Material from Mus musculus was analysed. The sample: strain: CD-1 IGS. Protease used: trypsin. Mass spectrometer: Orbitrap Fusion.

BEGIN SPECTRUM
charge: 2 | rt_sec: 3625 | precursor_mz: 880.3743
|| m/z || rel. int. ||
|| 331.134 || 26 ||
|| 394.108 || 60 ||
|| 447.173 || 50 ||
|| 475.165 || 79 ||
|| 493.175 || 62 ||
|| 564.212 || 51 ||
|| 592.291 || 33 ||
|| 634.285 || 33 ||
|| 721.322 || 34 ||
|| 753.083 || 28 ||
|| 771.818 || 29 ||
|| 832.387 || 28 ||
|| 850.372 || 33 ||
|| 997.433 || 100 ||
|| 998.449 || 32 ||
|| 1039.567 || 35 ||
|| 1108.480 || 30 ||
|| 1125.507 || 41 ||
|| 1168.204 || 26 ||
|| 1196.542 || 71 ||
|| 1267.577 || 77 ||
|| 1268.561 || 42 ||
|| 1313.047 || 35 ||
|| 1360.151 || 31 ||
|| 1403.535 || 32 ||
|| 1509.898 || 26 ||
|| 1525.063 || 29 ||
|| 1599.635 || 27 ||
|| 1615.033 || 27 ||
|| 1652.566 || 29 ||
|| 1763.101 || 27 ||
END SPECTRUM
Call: C(pyrocam)YSVAAQFEEC(cam)REK
Reliability: leaning
Could also be: n/a
Identified fragments:
* 394.11 = b3
* 475.17 = b4-H2O
* 493.18 = b4
* 564.21 = b5
* 592.29 = y4
* 634.29 = y10^2
* 721.32 = y5
* 850.37 = y6
* 997.43 = y7
* 1108.48 = y8-NH3
* 1125.51 = y8
* 1196.54 = y9
* 1267.58 = y10